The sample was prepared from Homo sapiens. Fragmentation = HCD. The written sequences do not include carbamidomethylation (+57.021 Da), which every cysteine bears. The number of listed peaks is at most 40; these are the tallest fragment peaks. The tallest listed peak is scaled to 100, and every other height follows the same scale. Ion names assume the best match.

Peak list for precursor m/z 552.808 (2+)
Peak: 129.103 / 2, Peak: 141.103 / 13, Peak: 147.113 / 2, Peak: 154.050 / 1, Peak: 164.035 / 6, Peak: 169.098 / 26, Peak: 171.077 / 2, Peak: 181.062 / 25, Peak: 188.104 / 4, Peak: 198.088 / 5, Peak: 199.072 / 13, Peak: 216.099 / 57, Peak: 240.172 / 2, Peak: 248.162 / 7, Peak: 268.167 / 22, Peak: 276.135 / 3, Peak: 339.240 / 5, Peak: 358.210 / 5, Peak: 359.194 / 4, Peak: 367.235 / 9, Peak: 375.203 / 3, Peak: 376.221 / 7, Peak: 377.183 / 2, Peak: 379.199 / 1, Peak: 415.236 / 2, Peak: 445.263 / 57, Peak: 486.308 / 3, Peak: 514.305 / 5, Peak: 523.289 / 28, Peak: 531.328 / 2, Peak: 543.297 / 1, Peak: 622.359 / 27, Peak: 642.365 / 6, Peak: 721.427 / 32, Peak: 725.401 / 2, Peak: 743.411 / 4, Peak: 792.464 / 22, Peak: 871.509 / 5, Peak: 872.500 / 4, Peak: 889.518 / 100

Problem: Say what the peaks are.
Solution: y1 (147.11); y2 (248.16); y3 (376.22); y4 (523.29); y5 (622.36); y6 (721.43); y7 (792.46); y8 (889.52); y8²⁺ (445.26); b2 (216.10); y1-H2O (129.10); y3-H2O (358.21); y3-NH3 (359.19); y8-H2O (871.51); y8-NH3 (872.50); b2-H2O (198.09); b2-NH3 (199.07); a2 (188.10); internal PA-CO (141.10); internal PA (169.10); internal PAV (268.17); internal FQ (276.14); internal PAVV (367.24); internal VFQ (375.20); internal FQT (377.18); internal PAVVF (514.31); internal PAVVFQ (642.37)

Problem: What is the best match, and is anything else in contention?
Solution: SQPAVVFQTK - 99%